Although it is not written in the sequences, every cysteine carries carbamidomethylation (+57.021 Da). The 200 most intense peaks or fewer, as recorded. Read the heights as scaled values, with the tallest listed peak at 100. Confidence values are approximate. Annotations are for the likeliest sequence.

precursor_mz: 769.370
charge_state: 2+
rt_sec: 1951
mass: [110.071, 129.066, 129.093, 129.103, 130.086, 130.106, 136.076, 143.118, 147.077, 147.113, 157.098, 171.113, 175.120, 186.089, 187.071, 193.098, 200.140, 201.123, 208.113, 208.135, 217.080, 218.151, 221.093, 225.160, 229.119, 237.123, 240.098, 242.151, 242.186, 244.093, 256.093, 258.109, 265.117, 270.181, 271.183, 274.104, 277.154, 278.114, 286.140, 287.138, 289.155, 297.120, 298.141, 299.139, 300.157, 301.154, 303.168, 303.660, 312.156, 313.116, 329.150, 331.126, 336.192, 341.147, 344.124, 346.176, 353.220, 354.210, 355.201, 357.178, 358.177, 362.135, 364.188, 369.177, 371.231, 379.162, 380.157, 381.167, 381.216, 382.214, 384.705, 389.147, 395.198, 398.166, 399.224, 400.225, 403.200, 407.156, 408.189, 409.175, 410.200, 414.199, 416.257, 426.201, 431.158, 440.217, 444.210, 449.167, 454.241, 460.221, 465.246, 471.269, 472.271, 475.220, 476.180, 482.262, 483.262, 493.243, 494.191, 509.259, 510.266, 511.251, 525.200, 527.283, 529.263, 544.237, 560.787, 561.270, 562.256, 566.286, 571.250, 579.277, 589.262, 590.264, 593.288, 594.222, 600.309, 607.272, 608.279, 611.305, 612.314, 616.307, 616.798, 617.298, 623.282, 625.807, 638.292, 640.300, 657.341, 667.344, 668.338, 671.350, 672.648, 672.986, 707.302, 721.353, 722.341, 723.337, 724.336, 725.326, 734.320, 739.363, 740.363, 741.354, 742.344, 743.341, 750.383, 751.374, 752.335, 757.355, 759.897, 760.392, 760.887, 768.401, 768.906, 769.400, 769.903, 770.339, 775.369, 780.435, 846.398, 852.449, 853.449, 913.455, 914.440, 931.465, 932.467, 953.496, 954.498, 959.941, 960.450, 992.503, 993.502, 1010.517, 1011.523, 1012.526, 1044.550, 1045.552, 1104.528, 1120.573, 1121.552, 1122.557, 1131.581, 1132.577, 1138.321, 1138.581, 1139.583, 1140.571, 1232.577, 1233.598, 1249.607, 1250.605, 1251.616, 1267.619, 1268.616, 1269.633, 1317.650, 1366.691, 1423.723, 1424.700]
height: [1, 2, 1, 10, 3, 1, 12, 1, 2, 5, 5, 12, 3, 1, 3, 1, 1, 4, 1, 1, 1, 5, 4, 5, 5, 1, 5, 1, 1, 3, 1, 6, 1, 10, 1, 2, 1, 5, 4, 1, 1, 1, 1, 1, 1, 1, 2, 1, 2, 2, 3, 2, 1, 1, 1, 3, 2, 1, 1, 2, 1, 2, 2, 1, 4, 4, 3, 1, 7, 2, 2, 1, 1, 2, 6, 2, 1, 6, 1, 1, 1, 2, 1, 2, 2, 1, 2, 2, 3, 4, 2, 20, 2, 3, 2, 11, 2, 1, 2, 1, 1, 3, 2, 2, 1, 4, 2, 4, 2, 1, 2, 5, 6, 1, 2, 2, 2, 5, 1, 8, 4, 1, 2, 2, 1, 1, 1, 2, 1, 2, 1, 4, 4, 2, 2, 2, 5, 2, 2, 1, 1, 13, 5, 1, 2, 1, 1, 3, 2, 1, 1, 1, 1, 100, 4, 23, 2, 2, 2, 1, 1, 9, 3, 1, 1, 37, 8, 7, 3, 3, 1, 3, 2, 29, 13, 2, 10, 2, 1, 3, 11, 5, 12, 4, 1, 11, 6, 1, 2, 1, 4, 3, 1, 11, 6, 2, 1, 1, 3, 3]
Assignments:
- immonium Y, 136.076
- y1, 175.120
- a2, 193.098
- b2, 221.093
- GGE internal, 244.093
- GES-H2O internal, 256.093
- GES internal, 274.104
- b3, 278.114
- PAE internal, 298.141
- GGES internal, 331.126
- SLY-H2O internal, 346.176
- SLY internal, 364.188
- a4, 379.162
- y7 2+, 384.705
- b4-H2O, 389.147
- b4, 407.156
- AEPQ internal, 426.201
- y4-NH3, 454.241
- y4, 471.269
- y4 isotope, 472.271
- b5-H2O, 476.180
- b5, 494.191
- a6, 579.277
- b6-H2O, 589.262
- b6-H2O isotope, 590.264
- y5, 600.309
- b6, 607.272
- b6 isotope, 608.279
- y6, 671.350
- y7-H2O, 750.383
- y7-NH3, 751.374
- b7-H2O, 752.335
- y8-H2O, 913.455
- y8-NH3, 914.440
- y8, 931.465
- y8 isotope, 932.467
- y9, 1044.550
- y9 isotope, 1045.552
- y10, 1131.581
- y10 isotope, 1132.577
- y12, 1317.650
Putative peptide: YGGESLYPAEPQAR
Confidence: 0.99
Close rivals: none found
Mods: none
Chemical formula: C68H100N18O23
Monoisotopic mass: 1536.7209 Da
Matched intensity: 25%
Bonds covered: 10 of 13
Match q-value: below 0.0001
Stretches of unproven order: Y1-G2, P11-A13
Another precursor seems to contribute: IGVEQGTIQETYAK, 2+, precursor 768.90. Ions: y1 147.113, b2 171.113, y2 218.151, b3 270.181, y3 381.216, b4 399.224, y4 482.262, b5 527.283, y5 611.305, y6 739.363, y7 852.449, y8 953.496, y9 1010.517, y10 1138.581, y11 1267.619, y12 1366.691

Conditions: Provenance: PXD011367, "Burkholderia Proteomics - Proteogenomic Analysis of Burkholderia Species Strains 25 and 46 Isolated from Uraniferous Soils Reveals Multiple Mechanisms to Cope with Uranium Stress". The material is from Burkholderia sp. H5.7(2011). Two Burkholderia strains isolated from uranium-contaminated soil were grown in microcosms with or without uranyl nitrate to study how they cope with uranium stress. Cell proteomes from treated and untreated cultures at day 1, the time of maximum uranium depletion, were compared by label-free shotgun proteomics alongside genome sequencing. Sample details: strain: SRS-46; genome: SAMN08567954; material: cells; treatment: untreated (no uranium); dose: 0 µM uranium; time: 1 day; medium: 4 M medium with 0.04% yeast extract. Digested with trypsin. Which instrument? Q Exactive.